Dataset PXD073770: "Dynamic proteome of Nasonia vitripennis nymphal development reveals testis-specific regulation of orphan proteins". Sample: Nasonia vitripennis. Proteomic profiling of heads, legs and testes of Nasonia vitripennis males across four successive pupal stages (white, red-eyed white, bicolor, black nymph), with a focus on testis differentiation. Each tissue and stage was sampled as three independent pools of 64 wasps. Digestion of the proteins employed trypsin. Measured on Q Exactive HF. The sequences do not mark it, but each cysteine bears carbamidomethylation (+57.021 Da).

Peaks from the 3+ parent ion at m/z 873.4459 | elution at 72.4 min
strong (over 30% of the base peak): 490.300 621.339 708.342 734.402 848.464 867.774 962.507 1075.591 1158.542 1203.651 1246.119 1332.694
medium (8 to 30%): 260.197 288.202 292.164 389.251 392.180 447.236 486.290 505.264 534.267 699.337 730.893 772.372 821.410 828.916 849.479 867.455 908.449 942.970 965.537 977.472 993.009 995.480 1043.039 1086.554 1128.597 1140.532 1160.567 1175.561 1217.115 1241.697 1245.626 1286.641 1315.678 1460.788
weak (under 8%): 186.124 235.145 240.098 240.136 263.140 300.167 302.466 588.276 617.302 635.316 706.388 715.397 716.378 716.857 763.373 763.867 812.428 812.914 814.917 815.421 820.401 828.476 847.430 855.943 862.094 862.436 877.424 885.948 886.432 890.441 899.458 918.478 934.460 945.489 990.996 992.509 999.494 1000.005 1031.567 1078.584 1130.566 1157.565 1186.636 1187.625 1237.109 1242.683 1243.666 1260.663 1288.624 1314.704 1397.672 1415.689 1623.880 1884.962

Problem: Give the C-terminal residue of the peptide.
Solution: That is arginine (R).

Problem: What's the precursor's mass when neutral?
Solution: From (m/z − 1.00728) × 3 we get 2617.316 Da.

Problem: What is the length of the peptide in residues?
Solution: Residue count: 24.

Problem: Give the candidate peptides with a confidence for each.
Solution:
#1 KGGGFSTVSSSYKEQLNNLMTTLR - 0.99

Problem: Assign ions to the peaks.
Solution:
186.124 b2
288.202 y2
292.164 internal-YK
300.167 b4
389.251 y3
447.236 b5
490.300 y4
534.267 b6
617.302 b7-H2O
621.339 y5
635.316 b7
699.337 b14-H2O^2
708.342 b14^2
716.378 b8-H2O
730.893 y12^2
763.373 b15-H2O^2
763.867 b15-NH3^2
772.372 b15^2
812.428 y13^2
820.401 b16-NH3^2
821.410 b9
828.916 b16^2
847.430 y14-NH3^2
848.464 y7
855.943 y14^2
867.455 parent-H2O^3
867.774 parent-NH3^3
877.424 b17-NH3^2
885.948 b17^2
890.441 b10-H2O
899.458 y15^2
908.449 b10
942.970 b18^2
945.489 y8-NH3
962.507 y8
977.472 b11-H2O
990.996 b19-NH3^2
992.509 y17^2
993.009 y17^2 13C
995.480 b11
999.494 b19^2
1043.039 y18^2
1075.591 y9
1086.554 y19^2
1140.532 b12-H2O
1157.565 b22-NH3^2
1158.542 b12
1186.636 y10-NH3
1203.651 y10
1217.115 y22^2
1237.109 y23-NH3^2
1245.626 y23^2
1246.119 y23^2 13C
1286.641 b13
1315.678 y11-NH3
1332.694 y11
1397.672 b14-H2O
1415.689 b14
1460.788 y12
1884.962 y16
Probably mixed in: VYEILYHLTQPEIK, 2+, precursor 873.48. Ions: y2 260.197, b2 263.140, b3 392.180, y4 486.290, b4 505.264, y6 715.397, b7 918.478, y8 965.537, y9 1128.597, y10 1241.697, b10 1260.663